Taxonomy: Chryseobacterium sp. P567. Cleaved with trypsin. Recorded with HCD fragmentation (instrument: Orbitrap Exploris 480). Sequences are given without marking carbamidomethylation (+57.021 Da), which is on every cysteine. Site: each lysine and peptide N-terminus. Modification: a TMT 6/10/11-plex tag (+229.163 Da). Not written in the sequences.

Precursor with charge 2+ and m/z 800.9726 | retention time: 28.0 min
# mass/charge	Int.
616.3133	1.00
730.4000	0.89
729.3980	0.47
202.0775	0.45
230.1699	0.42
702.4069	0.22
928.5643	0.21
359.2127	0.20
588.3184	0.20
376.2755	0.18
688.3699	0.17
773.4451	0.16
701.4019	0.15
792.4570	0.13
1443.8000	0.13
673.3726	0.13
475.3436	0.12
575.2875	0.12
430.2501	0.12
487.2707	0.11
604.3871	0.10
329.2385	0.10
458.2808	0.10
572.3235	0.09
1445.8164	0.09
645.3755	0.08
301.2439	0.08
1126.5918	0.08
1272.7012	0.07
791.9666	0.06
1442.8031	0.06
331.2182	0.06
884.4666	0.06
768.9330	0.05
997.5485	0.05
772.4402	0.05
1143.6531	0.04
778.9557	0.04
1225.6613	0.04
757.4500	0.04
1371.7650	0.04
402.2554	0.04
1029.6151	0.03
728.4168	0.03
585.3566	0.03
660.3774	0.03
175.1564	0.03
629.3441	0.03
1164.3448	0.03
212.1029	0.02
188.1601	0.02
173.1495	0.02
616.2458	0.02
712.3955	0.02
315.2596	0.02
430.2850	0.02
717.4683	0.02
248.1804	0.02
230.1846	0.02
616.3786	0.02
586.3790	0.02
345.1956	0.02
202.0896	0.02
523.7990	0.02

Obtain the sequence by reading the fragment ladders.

The precursor is at m/z 800.9726, its charge is 2+, and its neutral mass is 1599.931 Da.

y ions: C-terminus first, starting mass water plus a proton (19.018):
y1 376.2755: +357.2577 = K(+229.16)
y2 475.3436: +99.0681 = V
y3 604.3871: +129.0435 = E
y4 717.4683: +113.0812 = L/I
y6 928.5643: +211.0960 = a gap consistent with N + P
y7 1029.6151: +101.0508 = T
y8 1143.6531: +114.0380 = N
y9 1272.7012: +129.0481 = E
MH+ - last y ion: 328.24 = V with the terminal +229.16

The b-ion series, read from the N-terminus, with a start of 1.007 (one proton):
b1 329.2385: +328.2312 = V with the terminal +229.16
b2 458.2808: +129.0423 = E
b3 572.3235: +114.0427 = N
b4 673.3726: +101.0491 = T
b6 884.4666: +211.0940 = a gap consistent with N + P
b7 997.5485: +113.0819 = L/I
b8 1126.5918: +129.0433 = E
b9 1225.6613: +99.0695 = V
Remaining mass between the last b ion and MH+ - H2O: 357.27 = K(+229.16)

Together the steps give VENT<gap 211.0940>LEVK, with each open stretch written as its mass. L stands for leucine or isoleucine, which have the same mass.

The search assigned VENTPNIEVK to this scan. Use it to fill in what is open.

- PN: calculated 211.096, observed 211.0940
The whole peptide comes to 1599.924 Da, against 1599.931 measured.

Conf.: 99%
Ion assignments: 230.1699 tag ion, 301.2439 a1, 329.2385 b1, 376.2755 y1, 430.2850 a2, 458.2808 b2, 475.3436 y2, 572.3235 b3, 586.3790 y3-H2O, 604.3871 y3, 645.3755 a4, 673.3726 b4, 717.4683 y4, 791.9666 parent-H2O++, 792.4570 parent-NH3++, 884.4666 b6, 928.5643 y6, 997.5485 b7, 1029.6151 y7, 1126.5918 b8, 1143.6531 y8, 1225.6613 b9, 1272.7012 y9